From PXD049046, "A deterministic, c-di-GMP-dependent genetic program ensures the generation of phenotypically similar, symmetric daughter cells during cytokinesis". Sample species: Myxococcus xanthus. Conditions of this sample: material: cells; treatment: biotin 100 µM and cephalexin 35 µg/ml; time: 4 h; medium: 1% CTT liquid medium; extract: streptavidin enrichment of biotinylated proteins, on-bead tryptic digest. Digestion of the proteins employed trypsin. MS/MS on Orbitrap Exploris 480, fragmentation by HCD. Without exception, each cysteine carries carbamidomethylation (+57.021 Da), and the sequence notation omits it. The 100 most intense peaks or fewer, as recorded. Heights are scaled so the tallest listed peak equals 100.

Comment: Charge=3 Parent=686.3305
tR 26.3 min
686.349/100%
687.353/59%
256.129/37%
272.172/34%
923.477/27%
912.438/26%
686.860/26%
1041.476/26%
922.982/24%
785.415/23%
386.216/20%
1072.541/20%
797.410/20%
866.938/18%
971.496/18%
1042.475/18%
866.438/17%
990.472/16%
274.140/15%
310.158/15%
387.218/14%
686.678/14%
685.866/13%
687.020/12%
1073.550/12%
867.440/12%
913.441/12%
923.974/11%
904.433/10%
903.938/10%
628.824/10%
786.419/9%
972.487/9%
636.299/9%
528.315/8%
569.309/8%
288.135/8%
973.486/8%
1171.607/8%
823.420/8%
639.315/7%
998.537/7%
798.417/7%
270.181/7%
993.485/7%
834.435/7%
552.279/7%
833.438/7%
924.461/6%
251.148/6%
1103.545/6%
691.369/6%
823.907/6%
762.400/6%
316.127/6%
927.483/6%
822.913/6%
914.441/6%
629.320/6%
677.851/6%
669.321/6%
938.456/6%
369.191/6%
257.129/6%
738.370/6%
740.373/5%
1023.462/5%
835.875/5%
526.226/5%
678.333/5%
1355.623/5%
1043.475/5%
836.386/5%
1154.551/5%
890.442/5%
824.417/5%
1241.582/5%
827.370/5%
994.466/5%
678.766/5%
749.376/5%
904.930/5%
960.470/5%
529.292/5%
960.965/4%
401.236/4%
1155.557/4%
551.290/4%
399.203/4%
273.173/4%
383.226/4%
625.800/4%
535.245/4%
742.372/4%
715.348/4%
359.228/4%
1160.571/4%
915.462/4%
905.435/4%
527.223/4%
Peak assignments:
272.172,y2 +PR
386.216,y3 +N
740.373,y4 +K[Biotin]
797.410,y5 +G
399.203,y5(2+)
912.438,y6 +D
1041.476,y7 +E
1154.551,y8 +L
1241.582,y9 +S
1355.623,y10 +N
678.333,y10(2+)
835.875,y12(2+) +WE
274.140,b3 +SSV
369.191,y3-NH3
1023.462,y7-H2O
669.321,y10-H2O(2+)
256.129,b3-H2O
827.370,b13-H2O(2+)
527.223,internal DGK[Biotin]
273.173,y2 iso1
798.417,y5 iso1
913.441,y6 iso1
914.441,y6 iso2
1042.475,y7 iso1
1043.475,y7 iso2
1155.557,y8 iso1
Leading candidate: SSVIWENSLEDGK[Biotin]NPR
Confidence: 0.90
Elemental formula: C88H137N25O30S; Error: +0.6 ppm; Backbone bonds with an ion: 11 of 15; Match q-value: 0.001; Precursor neutral mass: 2055.970 Da; Order not fixed by the main ion series: S1-V3, W5-E6, P15-R16